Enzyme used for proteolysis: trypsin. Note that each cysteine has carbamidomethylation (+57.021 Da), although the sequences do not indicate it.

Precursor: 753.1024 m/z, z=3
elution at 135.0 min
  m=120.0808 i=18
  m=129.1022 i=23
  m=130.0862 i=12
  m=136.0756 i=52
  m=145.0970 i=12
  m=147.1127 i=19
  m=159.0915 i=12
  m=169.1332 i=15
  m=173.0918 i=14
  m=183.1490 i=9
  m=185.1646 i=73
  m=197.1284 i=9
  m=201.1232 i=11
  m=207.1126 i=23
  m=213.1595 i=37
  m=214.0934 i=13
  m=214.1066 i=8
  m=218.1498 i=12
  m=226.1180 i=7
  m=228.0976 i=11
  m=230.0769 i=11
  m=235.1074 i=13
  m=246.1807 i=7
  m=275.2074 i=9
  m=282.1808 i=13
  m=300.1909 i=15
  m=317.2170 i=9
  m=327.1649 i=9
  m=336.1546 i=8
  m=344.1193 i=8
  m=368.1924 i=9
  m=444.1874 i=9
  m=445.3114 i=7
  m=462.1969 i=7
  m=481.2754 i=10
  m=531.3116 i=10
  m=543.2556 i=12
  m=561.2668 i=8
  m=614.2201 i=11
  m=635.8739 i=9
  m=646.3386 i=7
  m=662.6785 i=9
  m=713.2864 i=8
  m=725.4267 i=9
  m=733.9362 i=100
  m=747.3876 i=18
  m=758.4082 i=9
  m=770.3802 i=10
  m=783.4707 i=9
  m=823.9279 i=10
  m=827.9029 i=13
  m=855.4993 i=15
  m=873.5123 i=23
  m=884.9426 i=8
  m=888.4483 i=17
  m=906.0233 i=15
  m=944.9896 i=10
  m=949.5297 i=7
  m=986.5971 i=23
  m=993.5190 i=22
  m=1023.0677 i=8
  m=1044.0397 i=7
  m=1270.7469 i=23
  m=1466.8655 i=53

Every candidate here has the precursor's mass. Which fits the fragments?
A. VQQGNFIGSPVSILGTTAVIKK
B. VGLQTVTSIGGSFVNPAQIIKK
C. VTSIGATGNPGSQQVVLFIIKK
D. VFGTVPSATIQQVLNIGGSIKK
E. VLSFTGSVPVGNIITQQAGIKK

E, i.e. VLSFTGSVPVGNIITQQAGIKK. Series b and y, matched ions: 2 for A, 2 for B, 3 for C, 2 for D and 15 for E.

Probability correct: 99%
Ions assigned: 120.0808 = F immonium, 129.1022 = y1-18, 130.0862 = y1-17, 147.1127 = y1, 169.1332 = internal-VP-28, 185.1646 = a2, 197.1284 = internal-VP, 201.1232 = internal-LS, 207.1126 = internal-SF-28, 213.1595 = b2, 235.1074 = internal-SF, 275.2074 = y2, 282.1808 = b3-18, 300.1909 = b3, 336.1546 = internal-SFT, 368.1924 = internal-PVGN, 445.3114 = y4, 481.2754 = internal-PVGNI, 635.8739 = y12^2+, 725.4267 = y14-17^2+, 733.9362 = y14^2+, 783.4707 = y15^2+, 855.4993 = y17^2+, 873.5123 = y8, 906.0233 = y18^2+, 986.5971 = y9, 1023.0677 = y20^2+, 1270.7469 = y12, 1466.8655 = y14